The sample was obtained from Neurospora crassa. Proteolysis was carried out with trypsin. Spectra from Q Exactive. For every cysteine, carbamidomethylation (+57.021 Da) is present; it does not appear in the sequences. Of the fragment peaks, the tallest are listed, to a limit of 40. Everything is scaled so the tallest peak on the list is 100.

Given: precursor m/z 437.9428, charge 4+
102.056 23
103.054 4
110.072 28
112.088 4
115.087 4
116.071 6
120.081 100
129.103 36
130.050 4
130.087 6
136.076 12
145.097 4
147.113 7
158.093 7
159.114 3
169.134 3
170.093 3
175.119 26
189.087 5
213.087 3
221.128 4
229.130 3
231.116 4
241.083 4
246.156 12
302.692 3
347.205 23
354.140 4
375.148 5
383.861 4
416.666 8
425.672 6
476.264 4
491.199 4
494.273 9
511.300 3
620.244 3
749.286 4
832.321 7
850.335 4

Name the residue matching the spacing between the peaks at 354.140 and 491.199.
Difference 137.059, in line with histidine (H) (residue mass 137.059).

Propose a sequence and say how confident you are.
1) SEHHEETFEEFTAR 0.99

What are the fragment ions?
102.06	E immonium
110.07	H immonium
112.09	R-NH3 immonium
120.08	F immonium
158.09	y1-NH3
175.12	y1
189.09	a2
229.13	y2-NH3
246.16	y2
347.21	y3
354.14	b3
375.15	b6^2
416.67	b7-H2O^2
425.67	b7^2
476.26	y4-H2O
491.20	b4
494.27	y4
620.24	b5
749.29	b6
832.32	b7-H2O
850.34	b7